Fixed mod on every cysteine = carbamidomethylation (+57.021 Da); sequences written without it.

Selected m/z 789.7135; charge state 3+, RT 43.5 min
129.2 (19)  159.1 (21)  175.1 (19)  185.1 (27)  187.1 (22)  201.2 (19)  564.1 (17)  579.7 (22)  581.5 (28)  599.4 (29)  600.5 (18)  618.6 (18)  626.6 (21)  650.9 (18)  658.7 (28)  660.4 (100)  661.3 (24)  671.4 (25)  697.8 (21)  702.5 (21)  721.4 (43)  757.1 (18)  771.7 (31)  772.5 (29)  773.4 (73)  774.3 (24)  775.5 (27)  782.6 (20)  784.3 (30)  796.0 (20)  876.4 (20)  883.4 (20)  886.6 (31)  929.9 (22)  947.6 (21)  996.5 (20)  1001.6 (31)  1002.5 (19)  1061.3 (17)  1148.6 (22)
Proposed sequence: VSDPSLGGAYNGTFDILNEQNR, probability 99%
Calculated monoisotopic mass: 2366.1139 Da
Error: +2.0 ppm
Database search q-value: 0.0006
Precursor neutral mass: 2366.119 Da
Residues whose order the peaks leave open: V1-S2, D3-L6, G7-Y10, N11-T13, N18-N21
Peaks accounted for: 660.4 -> y5, 773.4 -> y6, 1001.6 -> y8, 886.6 -> y7, 599.4 -> b6, 661.3 -> y5 isotope, 774.3 -> y6 isotope, 1148.6 -> y9, 187.1 -> b2, 947.6 -> b10, 1002.5 -> y8 isotope, 175.1 -> y1

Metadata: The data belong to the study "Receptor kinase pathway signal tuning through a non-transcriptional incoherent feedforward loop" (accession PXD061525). The analysed material came from Arabidopsis thaliana. Sample details: treatment: CLE45 peptide; material: cotyledons (VISUAL assay); dose: 100 nM; time: 30 min treatment; extract: anti-GFP immunoprecipitate, MAKR5 gel band 60-100 kDa. Protease for the digest: trypsin. Mass spectrometer used: Orbitrap Fusion. Low-resolution MS/MS; allow 0.5 m/z on fragment masses.